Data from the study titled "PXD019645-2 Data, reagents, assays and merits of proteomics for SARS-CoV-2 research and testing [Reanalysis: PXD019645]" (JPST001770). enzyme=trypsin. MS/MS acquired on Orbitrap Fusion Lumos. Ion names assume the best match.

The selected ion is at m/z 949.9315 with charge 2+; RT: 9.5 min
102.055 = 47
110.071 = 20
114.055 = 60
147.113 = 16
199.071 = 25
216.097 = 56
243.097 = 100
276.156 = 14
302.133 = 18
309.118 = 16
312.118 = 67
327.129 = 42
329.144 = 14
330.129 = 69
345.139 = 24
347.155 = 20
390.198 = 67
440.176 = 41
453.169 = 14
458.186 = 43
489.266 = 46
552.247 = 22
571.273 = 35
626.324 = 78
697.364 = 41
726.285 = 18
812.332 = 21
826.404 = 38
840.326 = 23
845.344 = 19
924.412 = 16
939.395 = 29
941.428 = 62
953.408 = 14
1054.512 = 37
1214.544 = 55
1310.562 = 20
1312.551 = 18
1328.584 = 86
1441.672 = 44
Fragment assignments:
immonium E 102.055
immonium H 110.071
b1+ 114.055
y1+ 147.113
internal SQ 216.097
b2+ 243.097
y2+ 276.156
a3+ 302.133
b3-H2O+ 312.118
internal ESQ-H2O 327.129
b3+ 330.129
internal ESQ 345.139
y3+ 390.198
b4-H2O+ 440.176
internal DEAH 453.169
b4+ 458.186
y4+ 489.266
b5+ 571.273
y5+ 626.324
y6+ 697.364
y7+ 826.404
b7+ 845.344
y8-NH3+ 924.412
y8+ 941.428
y9+ 1054.512
y10+ 1214.544
y11+ 1328.584
y12+ 1441.672
Peptide call: [+42.0106]-AESQLNC[+57.0215]LDEAHVNEK, very strong
PTMs: acetylation on the N-terminus and carbamidomethylation on C7
Chemical formula: C77H123N23O31S
Monoisotopic mass: 1897.8476 Da
Precursor error: +0.4 ppm
Matched intensity: 84%
Cleavages seen: 15 of 15
Observed mass: 1897.848 Da
Order not fixed by the main ion series: none